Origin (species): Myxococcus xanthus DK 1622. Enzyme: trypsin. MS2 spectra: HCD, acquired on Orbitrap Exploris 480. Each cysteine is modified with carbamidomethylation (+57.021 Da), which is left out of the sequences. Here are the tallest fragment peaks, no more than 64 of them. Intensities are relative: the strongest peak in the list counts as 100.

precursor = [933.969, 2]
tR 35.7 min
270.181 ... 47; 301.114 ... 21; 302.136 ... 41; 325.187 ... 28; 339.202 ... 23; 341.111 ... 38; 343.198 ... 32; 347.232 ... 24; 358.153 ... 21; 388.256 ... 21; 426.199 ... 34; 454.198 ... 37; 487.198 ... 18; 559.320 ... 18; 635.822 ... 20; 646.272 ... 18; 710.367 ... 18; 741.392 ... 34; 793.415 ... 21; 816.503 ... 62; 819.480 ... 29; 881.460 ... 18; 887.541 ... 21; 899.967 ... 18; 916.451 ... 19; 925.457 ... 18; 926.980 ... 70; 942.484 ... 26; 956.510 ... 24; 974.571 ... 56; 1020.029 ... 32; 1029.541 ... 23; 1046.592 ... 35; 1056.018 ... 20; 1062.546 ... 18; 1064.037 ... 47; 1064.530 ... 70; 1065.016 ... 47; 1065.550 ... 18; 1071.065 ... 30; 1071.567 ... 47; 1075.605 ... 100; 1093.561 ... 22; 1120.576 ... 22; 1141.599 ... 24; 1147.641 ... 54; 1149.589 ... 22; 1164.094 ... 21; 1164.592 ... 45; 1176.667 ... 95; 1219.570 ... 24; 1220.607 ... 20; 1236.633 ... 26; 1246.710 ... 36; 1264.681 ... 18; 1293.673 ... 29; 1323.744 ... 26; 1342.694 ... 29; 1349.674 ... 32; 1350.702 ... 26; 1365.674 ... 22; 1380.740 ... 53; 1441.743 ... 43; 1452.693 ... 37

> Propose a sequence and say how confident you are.
* GWNEGFTTSAPLAFAGIK, probability 99%

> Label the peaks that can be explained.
{"388.256": "y4", "816.503": "y8", "887.541": "y9", "974.571": "y10", "1075.605": "y11", "1176.667": "y12", "1323.744": "y13", "1380.740": "y14", "358.153": "b3", "487.198": "b4", "925.457": "prec-NH3(2+)", "301.114": "int. NEG"}

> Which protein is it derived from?
Long-chain-fatty-acid CoA ligase (MXAN_1528, Q1DC43), residues 316 to 333.

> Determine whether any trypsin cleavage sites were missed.
None were missed.